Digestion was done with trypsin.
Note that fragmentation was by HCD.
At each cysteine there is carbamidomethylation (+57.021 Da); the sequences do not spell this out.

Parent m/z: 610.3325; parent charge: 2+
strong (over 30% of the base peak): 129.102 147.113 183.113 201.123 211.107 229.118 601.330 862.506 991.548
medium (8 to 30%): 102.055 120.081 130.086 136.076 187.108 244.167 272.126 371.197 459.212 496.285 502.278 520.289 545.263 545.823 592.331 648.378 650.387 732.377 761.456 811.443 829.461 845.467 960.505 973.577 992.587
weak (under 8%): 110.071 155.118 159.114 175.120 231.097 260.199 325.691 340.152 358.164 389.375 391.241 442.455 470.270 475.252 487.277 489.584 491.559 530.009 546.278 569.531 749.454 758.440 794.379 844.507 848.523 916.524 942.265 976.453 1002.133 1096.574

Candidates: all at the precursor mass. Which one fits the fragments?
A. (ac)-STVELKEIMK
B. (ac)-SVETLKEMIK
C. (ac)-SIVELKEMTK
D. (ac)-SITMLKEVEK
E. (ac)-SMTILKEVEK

Candidate B. Ion types: b and y; matched: 8 for A, 13 for B, 2 for C, 2 for D and 2 for E.

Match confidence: 99%
Peak identities:
147.113	y1
260.199	y2
391.241	y3
520.289	y4
648.378	y5
761.456	y6
862.506	y7
991.548	y8
496.285	y8^2+
545.823	y9^2+
229.118	b2
358.164	b3
459.212	b4
129.102	y1-H2O
130.086	y1-NH3
502.278	y4-H2O
844.507	y7-H2O
845.467	y7-NH3
487.277	y8-H2O^2+
211.107	b2-H2O
340.152	b3-H2O
102.055	a1
201.123	a2
601.330	parent-H2O^2+
231.097	int(ET)